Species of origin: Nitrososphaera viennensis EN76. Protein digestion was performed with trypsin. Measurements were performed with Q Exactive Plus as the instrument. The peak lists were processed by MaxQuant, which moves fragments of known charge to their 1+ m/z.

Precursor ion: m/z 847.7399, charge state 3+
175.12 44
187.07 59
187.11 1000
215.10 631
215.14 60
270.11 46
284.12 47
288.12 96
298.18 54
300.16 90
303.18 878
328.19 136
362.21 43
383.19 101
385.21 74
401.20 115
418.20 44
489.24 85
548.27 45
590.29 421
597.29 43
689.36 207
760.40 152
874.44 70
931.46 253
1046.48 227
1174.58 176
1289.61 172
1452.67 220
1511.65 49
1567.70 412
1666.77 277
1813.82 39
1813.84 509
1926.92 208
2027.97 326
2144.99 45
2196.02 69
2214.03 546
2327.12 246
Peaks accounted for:
m/z 175.12: y1
m/z 187.07: int(GE)
m/z 187.11: a2
m/z 215.10: b2
m/z 215.14: int(TL)
m/z 270.11: int(GET-H2O)
m/z 288.12: int(GET)
m/z 300.16: int(LGE)
m/z 303.18: y2
m/z 328.19: b3
m/z 362.21: int(TLF)
m/z 385.21: b4
m/z 401.20: int(LGET)
m/z 418.20: y3
m/z 489.24: y4
m/z 590.29: y5
m/z 597.29: b6-H2O
m/z 689.36: y6
m/z 760.40: y7
m/z 874.44: y8
m/z 931.46: y9
m/z 1046.48: y10
m/z 1174.58: y11
m/z 1289.61: y12
m/z 1452.67: y13
m/z 1567.70: y14
m/z 1666.77: y15
m/z 1813.84: y16
m/z 1926.92: y17
m/z 2027.97: y18
m/z 2196.02: y20-H2O
m/z 2214.03: y20
m/z 2327.12: y21
Best match: DVLGETLFVDYDKDGNAVTADQR
Estimated probability: 99%
Modifications: none; Monoisotopic mass: 2540.2031 Da; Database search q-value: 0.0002; Protein: Putative CPISPR-associated protein Cas7 (cas7-1, A0A060HS64); Location: 54-76; Species: Nitrososphaera viennensis; Neutral mass: 2540.198 Da; Stretches of unproven order: D1-V2